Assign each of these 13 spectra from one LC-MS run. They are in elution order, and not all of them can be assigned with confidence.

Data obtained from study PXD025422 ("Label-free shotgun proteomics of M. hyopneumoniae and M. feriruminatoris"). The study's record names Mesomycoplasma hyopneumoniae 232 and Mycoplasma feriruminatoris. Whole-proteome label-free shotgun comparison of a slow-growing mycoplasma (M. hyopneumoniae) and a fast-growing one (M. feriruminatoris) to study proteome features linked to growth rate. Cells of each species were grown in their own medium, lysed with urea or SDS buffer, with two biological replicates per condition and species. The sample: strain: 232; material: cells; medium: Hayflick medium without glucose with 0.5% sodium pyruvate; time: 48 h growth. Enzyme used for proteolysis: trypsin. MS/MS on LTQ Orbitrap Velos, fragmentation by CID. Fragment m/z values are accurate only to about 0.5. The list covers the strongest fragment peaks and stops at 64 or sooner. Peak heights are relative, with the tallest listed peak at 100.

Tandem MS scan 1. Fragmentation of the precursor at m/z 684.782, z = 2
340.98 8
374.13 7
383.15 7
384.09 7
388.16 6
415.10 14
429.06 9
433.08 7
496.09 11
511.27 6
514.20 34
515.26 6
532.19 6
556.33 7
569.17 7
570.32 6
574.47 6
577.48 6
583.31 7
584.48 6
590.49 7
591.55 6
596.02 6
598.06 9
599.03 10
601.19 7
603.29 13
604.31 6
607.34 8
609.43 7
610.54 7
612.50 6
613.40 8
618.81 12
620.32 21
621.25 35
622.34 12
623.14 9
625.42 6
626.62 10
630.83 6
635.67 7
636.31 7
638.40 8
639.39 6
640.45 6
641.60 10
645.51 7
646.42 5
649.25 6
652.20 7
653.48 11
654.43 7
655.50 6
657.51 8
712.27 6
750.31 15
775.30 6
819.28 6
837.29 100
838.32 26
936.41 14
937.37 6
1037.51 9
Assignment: DSETVSEN[+0.9840]TEEK
Confidence: fairly confident
Calculated mass: 1367.5576 Da | Protein: Large ribosomal subunit protein uL23 (rplW, Q601L3) | Species: Mesomycoplasma hyopneumoniae | Neutral mass: 1367.549 Da
Identified fragments:
388.16 y3-NH3
415.10 b4-H2O
433.08 b4
514.20 b5-H2O
515.26 b5-H2O isotope
532.19 b5
601.19 b6-H2O
603.29 y5-H2O
621.25 y5
622.34 y5 isotope
750.31 y6
819.28 y7-H2O
837.29 y7
838.32 y7 isotope
936.41 y8
937.37 y8 isotope
1037.51 y9

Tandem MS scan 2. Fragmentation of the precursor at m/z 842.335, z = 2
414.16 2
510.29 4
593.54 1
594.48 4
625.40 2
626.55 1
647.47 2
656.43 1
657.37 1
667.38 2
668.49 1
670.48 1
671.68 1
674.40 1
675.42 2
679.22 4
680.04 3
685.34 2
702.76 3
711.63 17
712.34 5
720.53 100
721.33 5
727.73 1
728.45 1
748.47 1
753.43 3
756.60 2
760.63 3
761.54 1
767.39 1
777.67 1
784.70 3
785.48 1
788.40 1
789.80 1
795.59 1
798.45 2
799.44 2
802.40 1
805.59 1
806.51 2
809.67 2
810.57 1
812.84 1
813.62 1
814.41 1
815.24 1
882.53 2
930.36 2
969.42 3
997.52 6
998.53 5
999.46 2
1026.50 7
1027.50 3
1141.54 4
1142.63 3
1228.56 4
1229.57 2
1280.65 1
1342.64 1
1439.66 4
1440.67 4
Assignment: N[+0.9840]EPNSN[+0.9840]GSEQDSFEK
Confidence: leaning
Other contenders: NEPNSN[+0.9840]GSEQDSFEK at M+1 [doubtful]
Protein: PB1 domain-containing protein (mhp683, Q5ZZM4) | Species: Mesomycoplasma hyopneumoniae | Neutral mass: 1682.655 Da
Identified fragments (first sequence):
510.29 y4
625.40 y5
626.55 y5 isotope
711.63 y13-H2O++
720.53 y13++
753.43 y6
882.53 y7
969.42 y8
1026.50 y9
1027.50 y9 isotope
1141.54 y10
1142.63 y10 isotope
1228.56 y11
1229.57 y11 isotope
1439.66 y13
1440.67 y13 isotope

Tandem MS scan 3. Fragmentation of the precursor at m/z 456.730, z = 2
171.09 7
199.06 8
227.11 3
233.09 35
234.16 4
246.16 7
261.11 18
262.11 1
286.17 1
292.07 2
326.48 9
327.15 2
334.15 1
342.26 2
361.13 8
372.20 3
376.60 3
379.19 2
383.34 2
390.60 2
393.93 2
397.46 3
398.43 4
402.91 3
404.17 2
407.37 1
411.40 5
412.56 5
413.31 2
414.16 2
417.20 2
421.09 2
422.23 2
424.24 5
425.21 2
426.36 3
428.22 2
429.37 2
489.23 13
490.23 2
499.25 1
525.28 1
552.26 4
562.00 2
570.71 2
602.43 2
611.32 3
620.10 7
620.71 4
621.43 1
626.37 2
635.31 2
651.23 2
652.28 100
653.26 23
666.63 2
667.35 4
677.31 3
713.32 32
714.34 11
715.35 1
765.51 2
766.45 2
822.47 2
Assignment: FIYQN[+0.9840]AR
Confidence: confident
Calculated mass: 911.4501 Da | Protein: Uncharacterized protein (mhp537, Q600B9) | Species: Mesomycoplasma hyopneumoniae | Neutral mass: 911.445 Da
Identified fragments:
233.09 a2
246.16 y2
261.11 b2
326.48 y5++
361.13 y3
424.24 b3
489.23 y4
490.23 y4 isotope
552.26 b4
652.28 y5
653.26 y5 isotope
667.35 b5
765.51 y6

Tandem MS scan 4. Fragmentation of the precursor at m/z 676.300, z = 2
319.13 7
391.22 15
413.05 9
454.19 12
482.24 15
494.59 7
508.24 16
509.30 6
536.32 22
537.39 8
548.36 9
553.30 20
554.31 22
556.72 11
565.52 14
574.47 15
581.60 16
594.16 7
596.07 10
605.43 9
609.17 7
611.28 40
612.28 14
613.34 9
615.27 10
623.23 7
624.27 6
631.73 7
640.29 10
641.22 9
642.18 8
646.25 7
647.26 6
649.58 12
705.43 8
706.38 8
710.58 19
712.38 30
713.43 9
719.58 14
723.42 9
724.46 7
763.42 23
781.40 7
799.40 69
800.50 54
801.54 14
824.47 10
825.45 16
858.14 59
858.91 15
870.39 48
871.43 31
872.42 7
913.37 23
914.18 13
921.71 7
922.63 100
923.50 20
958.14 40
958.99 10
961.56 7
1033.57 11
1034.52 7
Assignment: GFNYASTGYSER
Confidence: confident
Calculated mass: 1350.5840 Da | Protein: NADH oxidase (NOxase) (nox, Q601A3) | Species: Mesomycoplasma hyopneumoniae | Neutral mass: 1350.585 Da
Identified fragments:
319.13 b3
391.22 y3
454.19 a4
482.24 b4
536.32 y4-H2O or b5-NH3
553.30 b5
554.31 y4
574.47 y10++
611.28 y5
612.28 y5 isotope
623.23 b6-NH3
640.29 b6
712.38 y6
713.43 y6 isotope
723.42 b7-H2O
799.40 y7
870.39 y8
871.43 y8 isotope
961.56 b9
1033.57 y9
1034.52 y9 isotope

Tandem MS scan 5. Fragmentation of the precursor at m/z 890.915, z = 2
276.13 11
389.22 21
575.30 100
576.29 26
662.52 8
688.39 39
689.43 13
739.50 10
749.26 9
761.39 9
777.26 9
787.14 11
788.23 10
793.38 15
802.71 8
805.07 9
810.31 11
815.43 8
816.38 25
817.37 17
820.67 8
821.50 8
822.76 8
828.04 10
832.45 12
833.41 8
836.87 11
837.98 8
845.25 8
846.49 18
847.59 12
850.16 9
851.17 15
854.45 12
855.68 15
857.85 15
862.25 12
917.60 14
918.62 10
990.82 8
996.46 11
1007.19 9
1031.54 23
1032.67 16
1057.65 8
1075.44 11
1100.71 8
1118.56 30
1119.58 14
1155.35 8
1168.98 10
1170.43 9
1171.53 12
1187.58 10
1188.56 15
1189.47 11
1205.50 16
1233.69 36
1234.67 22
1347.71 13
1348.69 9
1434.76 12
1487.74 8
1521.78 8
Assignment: NGSSSNNSN[+0.9840]TQIWITR at M+1
Confidence: tentative
Other contenders: N[+0.9840]GSSSNNSN[+0.9840]TQIWITR [doubtful]; N[+0.9840]GSSSNNSNTQ[+0.9840]IWITR [doubtful]; N[+0.9840]GSSSNN[+0.9840]SNTQIWITR [doubtful]
Protein: PB1 domain-containing protein (mhp683, Q5ZZM4) | Species: Mesomycoplasma hyopneumoniae | Neutral mass: 1779.815 Da (M+1 peak)
Identified fragments (first sequence):
276.13 y2
389.22 y3
575.30 y4
576.29 y4 isotope
688.39 y5
689.43 y5 isotope
761.39 y13++
805.07 y14++
816.38 y6
817.37 y6 isotope
845.25 b9-H2O
917.60 y7
918.62 y7 isotope
1075.44 b11-NH3
1119.58 y9
1187.58 b12-H2O
1188.56 b12-NH3
1189.47 b12-NH3 isotope
1205.50 b12
1233.69 y10
1234.67 y10 isotope
1347.71 y11
1348.69 y11 isotope
1434.76 y12
1487.74 b14-NH3
1521.78 y13

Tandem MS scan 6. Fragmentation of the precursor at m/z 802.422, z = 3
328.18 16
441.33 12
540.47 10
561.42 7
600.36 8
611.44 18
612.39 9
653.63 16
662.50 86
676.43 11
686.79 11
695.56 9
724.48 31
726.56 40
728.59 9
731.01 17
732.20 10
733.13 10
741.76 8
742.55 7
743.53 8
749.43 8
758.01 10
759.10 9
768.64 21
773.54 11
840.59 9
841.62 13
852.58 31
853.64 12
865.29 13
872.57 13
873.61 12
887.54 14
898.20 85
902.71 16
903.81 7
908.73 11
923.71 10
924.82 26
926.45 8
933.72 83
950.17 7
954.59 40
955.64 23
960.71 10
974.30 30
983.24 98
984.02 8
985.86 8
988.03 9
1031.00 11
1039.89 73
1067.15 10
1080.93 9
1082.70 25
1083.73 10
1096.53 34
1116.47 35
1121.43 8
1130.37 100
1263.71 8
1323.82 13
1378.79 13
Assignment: DVIIVADDLKPSDTAQLN[+0.9840]SYVK
Confidence: fairly confident
Calculated mass: 2404.2373 Da | Protein: Phosphoenolpyruvate-protein phosphotransferase (ptsI, Q600I5) | Species: Mesomycoplasma hyopneumoniae | Neutral mass: 2404.244 Da
Identified fragments:
328.18 b3
441.33 b4
540.47 b5
611.44 b6 or y5
662.50 y12++
724.48 y6
726.56 y13++ or b7
768.64 b15-H2O++
840.59 y15++
841.62 b16++ or b8
852.58 y7
853.64 y7 isotope
898.20 y16++ or b17++
923.71 y8
933.72 y17++
954.59 b9
983.24 y18++
1039.89 y19++
1080.93 b20++
1082.70 b10
1083.73 b10 isotope
1096.53 y20++
1130.37 b21++
1323.82 y12

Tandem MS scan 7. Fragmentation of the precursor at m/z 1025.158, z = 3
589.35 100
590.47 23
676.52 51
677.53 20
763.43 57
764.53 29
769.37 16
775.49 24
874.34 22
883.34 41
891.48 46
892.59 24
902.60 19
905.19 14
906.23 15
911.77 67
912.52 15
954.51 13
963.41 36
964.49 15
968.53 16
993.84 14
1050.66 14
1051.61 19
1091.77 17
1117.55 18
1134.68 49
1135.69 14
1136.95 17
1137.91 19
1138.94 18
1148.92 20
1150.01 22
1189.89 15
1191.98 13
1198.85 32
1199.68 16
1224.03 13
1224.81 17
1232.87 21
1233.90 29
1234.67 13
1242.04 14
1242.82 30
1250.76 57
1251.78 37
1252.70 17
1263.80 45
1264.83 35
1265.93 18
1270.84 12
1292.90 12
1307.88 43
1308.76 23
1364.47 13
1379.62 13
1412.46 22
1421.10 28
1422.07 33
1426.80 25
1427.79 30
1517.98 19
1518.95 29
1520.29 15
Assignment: KMVTEWGMSSLGPIQ[+0.9840]YEQDQSSPFLGR at M+1
Confidence: tentative
Other contenders: KMVTEWGMSSLGPIQYEQDQSSPFLGR at M+2 [doubtful]; KMVTEWGMSSLGPIQYEQ[+0.9840]DQSSPFLGR at M+1 [doubtful]
The 1 Da shift has two readings: isotope or deamidation.
Protein: ATP-dependent zinc metalloprotease FtsH (ftsH, Q601M7) | Species: Mesomycoplasma hyopneumoniae | Neutral mass: 3072.452 Da (M+1 peak)
Identified fragments (first sequence):
589.35 y5 or b5
676.52 y6
677.53 y6 isotope
763.43 y7
764.53 y7 isotope
775.49 b6
883.34 y15++
891.48 y8
892.59 y8 isotope
911.77 y16++
963.41 b8
964.49 b8 isotope
968.53 y17++
1050.66 b9
1091.77 b19++
1117.55 y10-NH3
1134.68 y10
1135.69 y10 isotope
1150.01 y21++
1242.82 b22++ or y22++
1250.76 b11
1251.78 b11 isotope
1263.80 y11
1264.83 y11 isotope
1412.46 b25-H2O++
1426.80 y12
1517.98 b14

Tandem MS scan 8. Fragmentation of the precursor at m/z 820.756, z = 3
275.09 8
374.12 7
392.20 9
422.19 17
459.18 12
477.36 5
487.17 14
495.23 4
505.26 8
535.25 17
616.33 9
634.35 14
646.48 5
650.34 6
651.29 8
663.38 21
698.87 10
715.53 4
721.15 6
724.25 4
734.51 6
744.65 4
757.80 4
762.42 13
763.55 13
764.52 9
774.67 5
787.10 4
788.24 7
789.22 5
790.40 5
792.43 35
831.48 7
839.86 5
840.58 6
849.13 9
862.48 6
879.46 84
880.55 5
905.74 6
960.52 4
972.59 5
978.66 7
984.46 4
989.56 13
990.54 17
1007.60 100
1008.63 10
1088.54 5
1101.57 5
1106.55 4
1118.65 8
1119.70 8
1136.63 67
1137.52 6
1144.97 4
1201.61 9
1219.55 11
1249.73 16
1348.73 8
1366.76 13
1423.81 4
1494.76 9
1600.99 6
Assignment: GNPILEENSEIISNSVLGFNGQK at M+1
Confidence: leaning
Neutral mass: 2459.246 Da (M+1 peak)
Identified fragments:
275.09 y2
477.36 b5-H2O
495.23 b5
646.48 b12-H2O++
650.34 y6
698.87 b13++
790.40 b15-H2O++
849.13 b16++
862.48 y8
905.74 b17++
1007.60 b19++
1201.61 y22++

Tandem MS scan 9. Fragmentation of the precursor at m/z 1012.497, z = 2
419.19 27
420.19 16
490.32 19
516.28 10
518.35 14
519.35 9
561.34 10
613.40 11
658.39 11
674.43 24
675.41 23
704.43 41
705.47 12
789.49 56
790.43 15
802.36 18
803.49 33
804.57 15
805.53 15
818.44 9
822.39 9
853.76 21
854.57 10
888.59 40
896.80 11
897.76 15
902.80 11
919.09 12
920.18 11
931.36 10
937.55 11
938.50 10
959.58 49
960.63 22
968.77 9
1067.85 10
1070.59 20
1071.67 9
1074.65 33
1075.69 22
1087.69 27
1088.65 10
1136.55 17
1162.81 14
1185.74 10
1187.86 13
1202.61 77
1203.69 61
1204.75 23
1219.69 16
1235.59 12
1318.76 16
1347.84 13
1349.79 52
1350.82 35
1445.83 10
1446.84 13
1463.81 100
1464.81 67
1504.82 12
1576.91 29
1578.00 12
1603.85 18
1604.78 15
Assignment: FN[+0.9840]NAINFDQAVDALTIEK
Confidence: tentative
Other contenders: FNN[+0.9840]AINFDQAVDALTIEK [doubtful]
Too few site-determining ions to place the modification firmly.
Protein: Membrane protein P80 (mhp363, Q600U1) | Species: Mesomycoplasma hyopneumoniae | Neutral mass: 2022.979 Da
Identified fragments (first sequence):
490.32 y4
561.34 b5
658.39 b6-NH3
674.43 y6
675.41 b6
789.49 y7
790.43 y7 isotope
822.39 b7
888.59 y8
937.55 b8
959.58 y9
960.63 y9 isotope
1087.69 y10
1088.65 y10 isotope
1136.55 b10
1202.61 y11
1203.69 y11 isotope
1235.59 b11
1349.79 y12
1350.82 y12 isotope
1445.83 y13-H2O
1463.81 y13
1464.81 y13 isotope
1576.91 y14
1578.00 y14 isotope

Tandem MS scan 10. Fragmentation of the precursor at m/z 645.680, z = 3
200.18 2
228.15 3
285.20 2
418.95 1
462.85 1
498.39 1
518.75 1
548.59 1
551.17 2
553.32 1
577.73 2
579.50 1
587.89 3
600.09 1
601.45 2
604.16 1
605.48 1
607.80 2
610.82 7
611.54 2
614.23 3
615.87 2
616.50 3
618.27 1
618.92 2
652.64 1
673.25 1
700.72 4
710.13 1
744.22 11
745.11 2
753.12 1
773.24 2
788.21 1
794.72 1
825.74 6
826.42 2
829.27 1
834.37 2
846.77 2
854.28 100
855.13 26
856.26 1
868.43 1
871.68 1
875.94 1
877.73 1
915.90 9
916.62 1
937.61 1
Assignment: NLGYSVFSVLSDLYTKK at M+1
Confidence: confident
Calculated mass: 1933.0197 Da | Protein: ABC transporter substrate-binding protein PnrA-like domain-containing protein (mhp623, Q5ZZT4) | Species: Mesomycoplasma hyopneumoniae | Neutral mass: 1934.018 Da (M+1 peak)
Identified fragments:
200.18 a2
228.15 b2
577.73 y10++
616.50 b6-H2O
700.72 y12++
744.22 y13++
825.74 y14++
854.28 y7 or y15++

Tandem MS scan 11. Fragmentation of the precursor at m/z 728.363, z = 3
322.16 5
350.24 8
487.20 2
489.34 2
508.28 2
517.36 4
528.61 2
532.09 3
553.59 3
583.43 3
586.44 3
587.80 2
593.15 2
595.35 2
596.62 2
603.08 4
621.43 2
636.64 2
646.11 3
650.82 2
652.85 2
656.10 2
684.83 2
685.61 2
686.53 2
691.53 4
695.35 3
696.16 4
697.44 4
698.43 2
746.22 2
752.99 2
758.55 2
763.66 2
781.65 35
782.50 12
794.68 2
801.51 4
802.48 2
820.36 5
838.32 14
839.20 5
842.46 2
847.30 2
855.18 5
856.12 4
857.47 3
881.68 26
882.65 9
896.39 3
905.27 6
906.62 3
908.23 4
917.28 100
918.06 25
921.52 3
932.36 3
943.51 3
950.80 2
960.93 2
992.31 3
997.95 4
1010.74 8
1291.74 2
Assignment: YWASLGDVFINDAFGTLHR at M+1
Confidence: fairly confident
Other contenders: YWASLGDVFIN[+0.9840]DAFGTLHR [doubtful]
The 1 Da shift has two readings: isotope or deamidation.
Calculated mass: 2181.0643 Da | Protein: Phosphoglycerate kinase (pgk, Q7WZ28) | Species: Mesomycoplasma hyopneumoniae | Neutral mass: 2182.067 Da (M+1 peak)
Identified fragments (first sequence):
322.16 a2
350.24 b2
583.43 y5
621.43 b5
695.35 y12++
781.65 y14++
801.51 y7
802.48 y7 isotope
838.32 y15++
881.68 y16++
917.28 y17++

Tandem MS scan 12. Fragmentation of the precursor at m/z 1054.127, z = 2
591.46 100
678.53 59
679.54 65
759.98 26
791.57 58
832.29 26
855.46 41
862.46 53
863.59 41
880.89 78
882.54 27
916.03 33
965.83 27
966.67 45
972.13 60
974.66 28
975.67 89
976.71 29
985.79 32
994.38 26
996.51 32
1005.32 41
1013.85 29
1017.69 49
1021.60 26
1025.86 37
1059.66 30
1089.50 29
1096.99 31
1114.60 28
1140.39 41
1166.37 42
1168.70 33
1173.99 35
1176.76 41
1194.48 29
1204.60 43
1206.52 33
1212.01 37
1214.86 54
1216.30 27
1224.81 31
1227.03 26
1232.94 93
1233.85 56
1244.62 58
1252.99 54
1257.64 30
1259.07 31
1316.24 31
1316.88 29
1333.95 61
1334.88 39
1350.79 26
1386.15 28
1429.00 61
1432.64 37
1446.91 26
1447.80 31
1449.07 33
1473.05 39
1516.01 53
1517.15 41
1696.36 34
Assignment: LLAASGFITGSIIALSPYLAK at M+1
Confidence: tentative
Other contenders: LLAASGFLTGSIIALSPYLAK at M+1 [tentative]
These differ only by I and L, which have the same mass.
Neutral mass: 2106.239 Da (M+1 peak)
Identified fragments (first sequence):
591.46 y5
678.53 y6
791.57 y7
862.46 y8
975.67 y9
976.71 y9 isotope
1232.94 y12
1233.85 y12 isotope
1316.88 y13-NH3
1333.95 y13
1334.88 y13 isotope
1429.00 b15
1446.91 y14
1516.01 b16
1517.15 b16 isotope

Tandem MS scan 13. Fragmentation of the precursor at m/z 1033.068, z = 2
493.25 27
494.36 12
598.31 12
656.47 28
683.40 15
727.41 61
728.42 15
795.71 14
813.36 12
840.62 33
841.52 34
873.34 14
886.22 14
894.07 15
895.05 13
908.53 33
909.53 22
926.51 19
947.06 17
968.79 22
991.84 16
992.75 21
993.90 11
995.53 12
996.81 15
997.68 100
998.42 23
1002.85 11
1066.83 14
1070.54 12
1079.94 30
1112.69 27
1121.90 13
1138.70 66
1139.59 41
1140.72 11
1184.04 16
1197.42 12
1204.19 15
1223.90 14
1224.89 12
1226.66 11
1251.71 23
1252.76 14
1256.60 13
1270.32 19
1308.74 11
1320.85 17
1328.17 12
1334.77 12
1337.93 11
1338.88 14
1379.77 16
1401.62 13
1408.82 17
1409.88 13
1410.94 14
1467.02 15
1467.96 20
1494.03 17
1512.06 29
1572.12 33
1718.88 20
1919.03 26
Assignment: EINQLSQILGQIAYFAQK at M+1
Confidence: confident
Calculated mass: 2063.1051 Da | Protein: Uncharacterized protein (mhp478, Q600H7) | Species: Mesomycoplasma hyopneumoniae | Neutral mass: 2064.121 Da (M+1 peak)
Identified fragments:
493.25 y4
494.36 y4 isotope
598.31 b5
656.47 y5
727.41 y6
728.42 y6 isotope
813.36 b7
840.62 y7
908.53 b8-H2O
926.51 b8
1138.70 y10
1139.59 y10 isotope
1251.71 y11
1252.76 y11 isotope
1320.85 b12-NH3
1337.93 b12
1379.77 y12
1408.82 b13
1409.88 b13 isotope
1467.02 y13
1572.12 b14
1718.88 b15